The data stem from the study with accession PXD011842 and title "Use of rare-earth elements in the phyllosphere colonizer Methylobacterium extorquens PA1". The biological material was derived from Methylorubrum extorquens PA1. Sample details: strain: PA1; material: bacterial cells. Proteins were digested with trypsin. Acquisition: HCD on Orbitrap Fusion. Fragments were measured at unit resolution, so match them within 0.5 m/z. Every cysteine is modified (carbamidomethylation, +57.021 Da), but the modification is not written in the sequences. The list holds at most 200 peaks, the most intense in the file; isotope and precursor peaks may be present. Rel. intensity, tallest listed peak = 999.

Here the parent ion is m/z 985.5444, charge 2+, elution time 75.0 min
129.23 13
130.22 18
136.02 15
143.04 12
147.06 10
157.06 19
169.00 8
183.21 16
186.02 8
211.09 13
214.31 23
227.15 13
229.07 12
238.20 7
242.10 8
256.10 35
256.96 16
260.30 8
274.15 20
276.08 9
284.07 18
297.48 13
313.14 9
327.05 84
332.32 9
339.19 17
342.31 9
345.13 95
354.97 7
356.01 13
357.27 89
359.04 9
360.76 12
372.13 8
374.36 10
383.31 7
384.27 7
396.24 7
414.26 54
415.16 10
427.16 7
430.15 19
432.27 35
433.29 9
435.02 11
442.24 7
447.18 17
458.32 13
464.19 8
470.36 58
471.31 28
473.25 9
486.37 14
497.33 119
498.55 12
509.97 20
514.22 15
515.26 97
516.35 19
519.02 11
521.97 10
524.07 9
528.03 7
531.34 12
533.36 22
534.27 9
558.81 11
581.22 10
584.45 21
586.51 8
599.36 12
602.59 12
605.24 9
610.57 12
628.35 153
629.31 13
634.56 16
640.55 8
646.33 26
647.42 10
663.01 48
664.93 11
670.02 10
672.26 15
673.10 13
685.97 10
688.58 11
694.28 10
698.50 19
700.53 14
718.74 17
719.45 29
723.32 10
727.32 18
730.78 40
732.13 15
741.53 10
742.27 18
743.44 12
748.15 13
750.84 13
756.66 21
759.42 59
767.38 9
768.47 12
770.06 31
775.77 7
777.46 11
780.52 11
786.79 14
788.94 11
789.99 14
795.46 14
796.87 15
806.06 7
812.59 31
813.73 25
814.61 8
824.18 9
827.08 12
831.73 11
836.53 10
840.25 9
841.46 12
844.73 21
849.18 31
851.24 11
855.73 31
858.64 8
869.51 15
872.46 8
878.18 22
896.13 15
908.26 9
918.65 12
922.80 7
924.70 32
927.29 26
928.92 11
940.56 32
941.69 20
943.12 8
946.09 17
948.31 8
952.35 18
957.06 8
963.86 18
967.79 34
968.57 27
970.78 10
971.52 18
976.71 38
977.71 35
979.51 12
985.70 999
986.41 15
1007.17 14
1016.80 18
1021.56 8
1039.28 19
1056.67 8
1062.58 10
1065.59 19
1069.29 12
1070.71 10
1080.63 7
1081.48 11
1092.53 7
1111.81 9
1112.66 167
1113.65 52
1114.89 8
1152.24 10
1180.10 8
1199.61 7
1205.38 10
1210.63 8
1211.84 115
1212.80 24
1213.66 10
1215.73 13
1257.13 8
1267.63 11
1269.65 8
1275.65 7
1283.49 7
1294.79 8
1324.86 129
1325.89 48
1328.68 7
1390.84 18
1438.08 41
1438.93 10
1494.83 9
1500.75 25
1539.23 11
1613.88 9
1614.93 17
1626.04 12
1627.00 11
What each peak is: 147.06: y1, 169.00: b2-18, 256.10: b3-18, 260.30: y2, 274.15: b3, 339.19: y3-18, 345.13: b4, 357.27: y3, 414.26: b5-18, 415.16: b5-18 M+1, 432.27: b5, 433.29: b5 M+1, 470.36: y4, 515.26: b6-18, 516.35: b6-18 M+1, 533.36: b6, 534.27: b6 M+1, 599.36: y5, 628.35: b7-18, 629.31: b7-18 M+1, 646.33: b7, 647.42: b7 M+1, 663.01: y12^2, 698.50: y6, 719.45: y13^2, 759.42: b8, 770.06: y14^2, 795.46: y7-17, 812.59: y7, 849.18: y16^2, 940.56: y8, 941.69: y8 M+1, 976.71: precursor-18^2, 1112.66: y10, 1113.65: y10 M+1, 1211.84: y11, 1212.80: y11 M+1, 1324.86: y12, 1325.89: y12 M+1, 1500.75: b15, 1613.88: b16, 1626.04: y15, 1627.00: y15 M+1
First choice: (+27.99)-SASASTIIVGDKNVELPIK
How sure: 90%
PTMs: formylation on the N-terminus | Chemical formula: C86H148N22O30 | Monoisotopic mass: 1969.0732 Da | Matched intensity: 35% | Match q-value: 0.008 | Protein match: Citrate synthase (gltA, A0A1S1NWJ6) | Location: 2-20 | Taxon: Methylorubrum extorquens | Precursor neutral mass: 1969.074 Da